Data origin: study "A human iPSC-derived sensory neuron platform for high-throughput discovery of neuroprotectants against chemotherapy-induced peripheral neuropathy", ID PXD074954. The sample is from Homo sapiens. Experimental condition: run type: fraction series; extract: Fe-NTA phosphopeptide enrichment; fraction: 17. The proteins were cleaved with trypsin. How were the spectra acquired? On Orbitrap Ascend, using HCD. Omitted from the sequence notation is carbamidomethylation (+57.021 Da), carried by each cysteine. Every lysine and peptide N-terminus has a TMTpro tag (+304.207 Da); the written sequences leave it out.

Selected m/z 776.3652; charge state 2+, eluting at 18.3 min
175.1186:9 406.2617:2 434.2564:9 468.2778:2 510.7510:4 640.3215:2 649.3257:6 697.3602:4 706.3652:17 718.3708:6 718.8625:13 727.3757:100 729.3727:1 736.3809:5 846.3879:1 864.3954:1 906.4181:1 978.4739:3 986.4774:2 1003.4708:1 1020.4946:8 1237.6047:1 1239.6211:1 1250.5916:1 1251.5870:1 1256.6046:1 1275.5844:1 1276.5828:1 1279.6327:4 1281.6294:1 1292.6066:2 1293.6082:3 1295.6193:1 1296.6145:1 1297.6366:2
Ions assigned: [(175.1186, "y1+"), (406.2617, "a1+"), (434.2564, "b1+"), (468.2778, "y3+"), (510.7510, "y8-H3PO4++"), (640.3215, "b8-H3PO4++"), (727.3757, "p-H3PO4++"), (729.3727, "b4-H3PO4+"), (986.4774, "b6-H3PO4+"), (1020.4946, "y8-H3PO4+"), (1279.6327, "b8-H3PO4+")]
Proposed sequence: EPS[+79.9663]EQEHRR
Confidence in the match: firm
Calculated mass: 1550.7163 Da | Explained intensity: 65% | Bonds covered: 3 of 8 | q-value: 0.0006 | Protein: Smad nuclear-interacting protein 1 (SNIP1, Q8TAD8) | Position in protein: 126-134 | Organism: Homo sapiens | Residues the ladder does not order: P2-E6, H7-R8